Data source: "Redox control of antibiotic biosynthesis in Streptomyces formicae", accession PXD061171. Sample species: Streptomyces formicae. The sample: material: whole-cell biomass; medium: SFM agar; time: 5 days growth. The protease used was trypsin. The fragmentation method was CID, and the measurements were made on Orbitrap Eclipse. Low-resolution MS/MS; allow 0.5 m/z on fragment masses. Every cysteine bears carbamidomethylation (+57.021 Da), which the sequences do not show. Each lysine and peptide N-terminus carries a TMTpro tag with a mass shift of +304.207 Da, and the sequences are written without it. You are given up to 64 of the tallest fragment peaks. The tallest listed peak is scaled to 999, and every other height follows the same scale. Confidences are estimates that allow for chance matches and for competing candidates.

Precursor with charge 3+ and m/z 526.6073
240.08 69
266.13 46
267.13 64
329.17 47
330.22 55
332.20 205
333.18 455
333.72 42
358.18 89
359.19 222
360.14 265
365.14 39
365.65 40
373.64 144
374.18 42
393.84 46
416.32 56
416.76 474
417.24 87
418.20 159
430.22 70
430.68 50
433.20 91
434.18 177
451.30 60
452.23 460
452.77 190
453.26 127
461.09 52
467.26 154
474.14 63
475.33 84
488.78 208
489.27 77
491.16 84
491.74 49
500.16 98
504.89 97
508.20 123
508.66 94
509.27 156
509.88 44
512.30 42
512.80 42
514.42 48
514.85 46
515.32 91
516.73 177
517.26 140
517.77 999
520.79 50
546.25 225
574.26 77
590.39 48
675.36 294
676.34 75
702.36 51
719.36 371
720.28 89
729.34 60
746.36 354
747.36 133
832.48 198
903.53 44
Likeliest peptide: AVDEIAEQNER
ID confidence: confident
Runners-up: none
Molecular formula: C59[13C]7H109N17[15N]2O25
Precursor mass error: -1.1 ppm
Intensity explained: 39%
Protein's organism: Streptomyces formicae
Measured neutral mass: 1576.800 Da
Fragment annotation:
416.76: b5^2
452.23: b6^2
719.36: b4
746.36: y6
675.36: y5
546.25: y4
832.48: b5
516.73: b7^2
418.20: y3
373.64: y6^2
747.36: y6+i
720.28: b4+i
475.33: b2
676.34: y5+i
430.22: y7^2
729.34: y6-17
590.39: b3
903.53: b6